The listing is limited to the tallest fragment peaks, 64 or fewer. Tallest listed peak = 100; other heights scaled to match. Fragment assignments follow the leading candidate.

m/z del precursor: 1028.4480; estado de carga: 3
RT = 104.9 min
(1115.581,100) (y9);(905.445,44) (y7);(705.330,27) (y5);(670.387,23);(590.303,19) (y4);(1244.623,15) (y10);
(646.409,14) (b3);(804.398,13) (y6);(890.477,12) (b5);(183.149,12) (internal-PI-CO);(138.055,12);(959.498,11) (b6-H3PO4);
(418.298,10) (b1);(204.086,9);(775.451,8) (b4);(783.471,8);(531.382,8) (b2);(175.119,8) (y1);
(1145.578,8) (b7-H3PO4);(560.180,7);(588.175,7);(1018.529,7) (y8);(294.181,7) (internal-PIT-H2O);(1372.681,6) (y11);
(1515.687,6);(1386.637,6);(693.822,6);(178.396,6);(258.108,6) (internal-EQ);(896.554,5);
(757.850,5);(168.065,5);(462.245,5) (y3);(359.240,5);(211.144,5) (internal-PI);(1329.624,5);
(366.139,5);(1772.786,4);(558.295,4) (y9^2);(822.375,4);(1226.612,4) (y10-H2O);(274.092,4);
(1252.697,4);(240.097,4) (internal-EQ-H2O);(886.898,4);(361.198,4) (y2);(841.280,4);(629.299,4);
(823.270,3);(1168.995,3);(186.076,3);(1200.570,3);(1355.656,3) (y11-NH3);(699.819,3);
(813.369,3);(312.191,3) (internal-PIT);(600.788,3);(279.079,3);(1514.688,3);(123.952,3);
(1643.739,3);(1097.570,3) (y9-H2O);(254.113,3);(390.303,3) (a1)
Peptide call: [TMTpro]-ILDEDS[Phospho]WS[Phospho]DGEQEPITVDQTWR
Estimated confidence: confident, 99%
PTMs: a TMTpro tag on the N-terminus, phosphorylation on S6 and phosphorylation on S8
Monoisotopic mass: 3082.3171 Da
Precursor mass error: +1.7 ppm
Matched intensity: 67%
Backbone bonds with an ion: 16 of 21
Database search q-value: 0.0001
Source protein: KAT8 regulatory NSL complex subunit 2 (KANSL2, Q9H9L4)
Position in protein: 142-163
Protein's organism: Homo sapiens
Measured neutral mass: 3082.322 Da

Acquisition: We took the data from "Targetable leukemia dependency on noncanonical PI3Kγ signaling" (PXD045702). The sample is from Homo sapiens. The sample: extract: phosphopeptide enrichment (Fe-NTA). The peptides come from proteins digested with trypsin. The fragmentation method was HCD, and the measurements were made on Orbitrap Fusion Lumos.